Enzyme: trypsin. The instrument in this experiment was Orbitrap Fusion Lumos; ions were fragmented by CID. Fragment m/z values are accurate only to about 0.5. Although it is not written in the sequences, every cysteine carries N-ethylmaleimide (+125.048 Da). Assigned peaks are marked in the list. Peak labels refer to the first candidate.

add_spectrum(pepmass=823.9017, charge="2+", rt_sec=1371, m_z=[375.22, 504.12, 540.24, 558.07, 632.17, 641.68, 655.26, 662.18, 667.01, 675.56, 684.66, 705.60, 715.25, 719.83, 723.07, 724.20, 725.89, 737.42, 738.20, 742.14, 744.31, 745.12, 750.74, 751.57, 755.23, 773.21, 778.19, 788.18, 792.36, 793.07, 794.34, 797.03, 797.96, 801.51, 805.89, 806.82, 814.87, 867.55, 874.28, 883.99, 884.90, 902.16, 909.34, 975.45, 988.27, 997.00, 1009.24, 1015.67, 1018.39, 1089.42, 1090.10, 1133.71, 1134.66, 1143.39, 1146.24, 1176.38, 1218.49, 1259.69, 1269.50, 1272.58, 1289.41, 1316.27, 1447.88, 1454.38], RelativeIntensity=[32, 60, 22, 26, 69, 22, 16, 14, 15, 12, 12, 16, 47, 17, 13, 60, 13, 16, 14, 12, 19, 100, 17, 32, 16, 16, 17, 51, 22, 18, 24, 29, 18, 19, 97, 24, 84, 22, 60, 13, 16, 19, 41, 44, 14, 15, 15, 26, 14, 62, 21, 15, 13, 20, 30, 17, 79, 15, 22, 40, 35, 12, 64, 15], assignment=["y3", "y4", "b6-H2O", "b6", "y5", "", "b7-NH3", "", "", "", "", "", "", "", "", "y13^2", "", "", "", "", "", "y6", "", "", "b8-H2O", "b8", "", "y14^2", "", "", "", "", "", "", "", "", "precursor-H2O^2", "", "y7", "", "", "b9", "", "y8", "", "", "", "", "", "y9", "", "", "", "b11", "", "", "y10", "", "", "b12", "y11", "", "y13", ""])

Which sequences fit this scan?
1. AQGTAENTELQESIR: very strong, 99%

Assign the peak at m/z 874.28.
The peak at m/z 874.28 belongs to y7, i.e. the last 7 residues (ELQESIR), charge 1+.

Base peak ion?
mz=745.12; ion=y6; description=the last 6 residues (LQESIR), charge 1+